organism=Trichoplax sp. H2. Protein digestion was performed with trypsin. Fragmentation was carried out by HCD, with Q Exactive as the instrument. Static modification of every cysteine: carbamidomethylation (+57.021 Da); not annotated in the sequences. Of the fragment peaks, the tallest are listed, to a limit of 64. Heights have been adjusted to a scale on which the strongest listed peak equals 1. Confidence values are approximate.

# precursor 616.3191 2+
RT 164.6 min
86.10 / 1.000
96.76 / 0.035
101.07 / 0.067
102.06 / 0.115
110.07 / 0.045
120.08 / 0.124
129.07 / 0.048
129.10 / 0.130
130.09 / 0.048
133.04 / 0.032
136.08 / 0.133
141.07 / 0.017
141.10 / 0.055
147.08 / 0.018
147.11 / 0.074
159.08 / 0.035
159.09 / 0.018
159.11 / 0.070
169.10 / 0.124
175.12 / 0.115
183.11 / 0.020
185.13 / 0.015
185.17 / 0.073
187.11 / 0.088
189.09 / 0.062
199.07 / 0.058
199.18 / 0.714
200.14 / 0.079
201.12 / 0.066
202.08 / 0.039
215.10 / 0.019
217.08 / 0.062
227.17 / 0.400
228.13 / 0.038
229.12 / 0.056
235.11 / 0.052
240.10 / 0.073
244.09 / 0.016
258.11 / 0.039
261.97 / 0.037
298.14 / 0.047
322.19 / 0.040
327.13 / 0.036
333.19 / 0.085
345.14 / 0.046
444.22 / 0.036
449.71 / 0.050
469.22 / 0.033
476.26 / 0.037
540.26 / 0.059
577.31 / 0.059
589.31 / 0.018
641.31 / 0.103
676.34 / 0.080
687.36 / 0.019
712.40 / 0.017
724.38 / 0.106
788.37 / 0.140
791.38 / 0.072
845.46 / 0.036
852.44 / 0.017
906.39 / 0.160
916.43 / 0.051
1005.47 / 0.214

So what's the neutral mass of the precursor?
It comes to 1230.624 Da, via (m/z − 1.00728) × 2.

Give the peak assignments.
147.11 [y1]; 333.19 [y2]; 589.31 [y5]; 676.34 [y6]; 791.38 [y7]; 906.39 [y8]; 1005.47 [y9]; 227.17 [b2]; 129.10 [y1-H2O]; 130.09 [y1-NH3]; 444.22 [y3-NH3]; 199.18 [a2]; 129.07 [int. GA]; 215.10 [int. VD]; 86.10 [immonium L/I]; 101.07 [immonium Q]; 159.09 [immonium W]

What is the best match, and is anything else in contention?
1) LLVDDSGAQWK (prob. 0.99)
Likely co-fragmented peptide: VSEQFTAM[+15.9949]FR, 2+, precursor 616.29. Ions: 175.12 [y1]; 187.11 [b2]; 322.19 [y2]; 469.22 [y3]; 540.26 [y4]; 641.31 [y5]; 788.37 [y6]; 916.43 [y7]